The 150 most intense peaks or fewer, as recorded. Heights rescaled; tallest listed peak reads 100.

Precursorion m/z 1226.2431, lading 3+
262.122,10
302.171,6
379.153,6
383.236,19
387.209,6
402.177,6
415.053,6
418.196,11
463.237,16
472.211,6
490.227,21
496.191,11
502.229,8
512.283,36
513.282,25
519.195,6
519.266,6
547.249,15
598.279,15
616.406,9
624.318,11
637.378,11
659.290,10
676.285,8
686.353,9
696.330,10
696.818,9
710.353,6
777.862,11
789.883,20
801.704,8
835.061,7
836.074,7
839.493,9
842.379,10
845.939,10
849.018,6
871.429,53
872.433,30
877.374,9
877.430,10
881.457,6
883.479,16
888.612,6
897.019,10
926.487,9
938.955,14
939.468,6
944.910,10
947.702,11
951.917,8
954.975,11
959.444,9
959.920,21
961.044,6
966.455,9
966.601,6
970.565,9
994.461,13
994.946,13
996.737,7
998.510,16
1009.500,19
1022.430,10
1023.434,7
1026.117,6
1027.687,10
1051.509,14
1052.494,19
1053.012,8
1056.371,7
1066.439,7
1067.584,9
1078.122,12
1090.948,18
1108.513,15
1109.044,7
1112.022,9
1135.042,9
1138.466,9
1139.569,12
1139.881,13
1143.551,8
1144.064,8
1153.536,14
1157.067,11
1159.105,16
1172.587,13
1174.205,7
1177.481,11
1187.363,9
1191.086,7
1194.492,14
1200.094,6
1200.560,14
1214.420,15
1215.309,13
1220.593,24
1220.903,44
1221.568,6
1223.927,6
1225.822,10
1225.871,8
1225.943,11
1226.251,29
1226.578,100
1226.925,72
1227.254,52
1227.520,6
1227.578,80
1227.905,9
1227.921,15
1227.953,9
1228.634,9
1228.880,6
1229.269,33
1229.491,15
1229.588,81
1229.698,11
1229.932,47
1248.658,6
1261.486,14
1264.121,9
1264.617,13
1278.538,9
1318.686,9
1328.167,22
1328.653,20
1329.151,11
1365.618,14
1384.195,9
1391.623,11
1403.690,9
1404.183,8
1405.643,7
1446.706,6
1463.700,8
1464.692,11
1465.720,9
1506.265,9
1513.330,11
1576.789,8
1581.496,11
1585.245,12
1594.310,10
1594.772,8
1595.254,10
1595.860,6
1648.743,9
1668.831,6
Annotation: 383.236 y3 +HVK; 512.283 y4 +E; 871.429 y7 +PFD; 1022.430 y8 +C(triox); 1278.538 y10 +QQ; 1391.623 y11 +L; 696.330 y11(2+); 777.862 y12(2+) +Y; 994.461 y16(2+); 1157.067 y19(2+) +VLI; 262.122 b2 +FN; 490.227 b4 +DL; 547.249 b5 +G; 676.285 b6 +E; 1066.439 b9 +ENF; 1194.492 b10 +Q; 1463.700 b13 +GLV; 1576.789 b14 +L; 1585.245 y27-18(2+); 472.211 b4-18; 1177.481 b10-17; 1220.593 parent-17(3+); 1226.251 parent(3+); 513.282 y4 M+1; 872.433 y7 M+1; 1023.434 y8 M+1; 1226.578 parent(3+) M+1; 1464.692 b13 M+1
Candidate: FNDLGEENFQGLVLIAFSQYLQQC(triox)PFDEHVK
How sure: 90%
Lower-ranked matches: none in contention
Mods: trioxidation on C24; Intensity explained: 25%; Cleavages seen: 17 of 30; Order not fixed by the main ion series: F1-N2, D3-L4, E7-F9, G11-L12, A16-Q19, P25-D27, H29-K31

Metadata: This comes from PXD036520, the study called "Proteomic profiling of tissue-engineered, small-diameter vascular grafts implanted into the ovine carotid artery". Sampled organism(s): Ovis aries. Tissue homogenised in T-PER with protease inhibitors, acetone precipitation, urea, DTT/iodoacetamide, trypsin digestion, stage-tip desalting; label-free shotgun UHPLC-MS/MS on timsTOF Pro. The protease used was trypsin. Mass spectrometer used: timsTOF Pro.